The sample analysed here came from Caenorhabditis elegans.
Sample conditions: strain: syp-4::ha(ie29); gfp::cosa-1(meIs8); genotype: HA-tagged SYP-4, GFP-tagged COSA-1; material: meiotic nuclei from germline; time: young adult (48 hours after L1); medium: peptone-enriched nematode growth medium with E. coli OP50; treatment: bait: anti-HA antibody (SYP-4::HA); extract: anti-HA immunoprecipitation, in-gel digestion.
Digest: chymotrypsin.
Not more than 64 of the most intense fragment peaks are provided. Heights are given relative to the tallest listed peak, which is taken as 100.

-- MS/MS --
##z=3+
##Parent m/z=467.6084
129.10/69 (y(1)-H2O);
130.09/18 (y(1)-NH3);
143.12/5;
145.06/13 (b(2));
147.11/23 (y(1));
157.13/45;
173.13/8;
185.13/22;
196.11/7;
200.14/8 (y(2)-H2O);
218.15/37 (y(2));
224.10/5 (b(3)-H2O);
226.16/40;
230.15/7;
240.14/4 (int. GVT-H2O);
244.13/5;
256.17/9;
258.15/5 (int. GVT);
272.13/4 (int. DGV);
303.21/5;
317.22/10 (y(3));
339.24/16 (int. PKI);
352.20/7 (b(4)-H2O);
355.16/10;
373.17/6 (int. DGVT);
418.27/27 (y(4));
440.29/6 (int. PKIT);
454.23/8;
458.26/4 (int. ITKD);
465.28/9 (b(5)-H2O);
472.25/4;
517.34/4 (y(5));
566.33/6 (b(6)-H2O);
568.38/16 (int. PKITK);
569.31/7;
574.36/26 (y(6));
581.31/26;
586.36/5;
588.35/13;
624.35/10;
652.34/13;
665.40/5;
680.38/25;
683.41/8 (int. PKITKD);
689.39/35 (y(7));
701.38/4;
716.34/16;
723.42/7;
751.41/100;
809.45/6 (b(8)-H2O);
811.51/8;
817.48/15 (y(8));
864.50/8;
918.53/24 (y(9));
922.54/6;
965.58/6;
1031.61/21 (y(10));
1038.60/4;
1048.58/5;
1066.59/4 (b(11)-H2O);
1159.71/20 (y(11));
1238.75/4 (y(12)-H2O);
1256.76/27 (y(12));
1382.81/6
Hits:
1) GSPKITKDGVTVAK	99%
Error: -0.1 ppm; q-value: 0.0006; Protein: Chaperonin homolog Hsp-60, mitochondrial (hsp-60, P50140); Location: 60-73; Precursor neutral mass: 1399.803 Da; Specificity: one end was not made by the enzyme; Order not shown by the fragments: G1-S2